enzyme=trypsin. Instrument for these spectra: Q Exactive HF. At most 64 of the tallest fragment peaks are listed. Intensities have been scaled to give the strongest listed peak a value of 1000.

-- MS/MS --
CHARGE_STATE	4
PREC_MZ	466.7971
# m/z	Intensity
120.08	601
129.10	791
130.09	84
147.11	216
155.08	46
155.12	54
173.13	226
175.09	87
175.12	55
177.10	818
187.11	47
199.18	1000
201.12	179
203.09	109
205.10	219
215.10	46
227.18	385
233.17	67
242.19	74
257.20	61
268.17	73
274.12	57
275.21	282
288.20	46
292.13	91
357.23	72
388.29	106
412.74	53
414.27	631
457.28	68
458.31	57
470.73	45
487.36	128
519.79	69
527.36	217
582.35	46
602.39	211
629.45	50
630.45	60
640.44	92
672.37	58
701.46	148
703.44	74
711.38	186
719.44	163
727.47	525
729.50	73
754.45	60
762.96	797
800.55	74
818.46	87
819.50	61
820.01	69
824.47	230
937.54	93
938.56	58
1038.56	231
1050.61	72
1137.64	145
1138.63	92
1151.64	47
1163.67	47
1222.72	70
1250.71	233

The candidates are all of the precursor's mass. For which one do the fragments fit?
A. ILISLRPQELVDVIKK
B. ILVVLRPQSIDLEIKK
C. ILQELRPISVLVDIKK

A
Matched b and y ions per candidate: 10 for A, 5 for B and 7 for C.

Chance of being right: 99%
Fragment annotation: 147.11 y(1) | 275.21 y(2) | 388.29 y(3) | 487.36 y(4) | 602.39 y(5) | 701.46 y(6) | 719.44 y(12)++ | 762.96 y(13)++ | 819.50 y(14)++ | 227.18 b(2) | 129.10 y(1)-H2O | 130.09 y(1)-NH3 | 257.20 y(2)-H2O | 754.45 y(13)-NH3++ | 199.18 a(2) | 357.23 int. SLR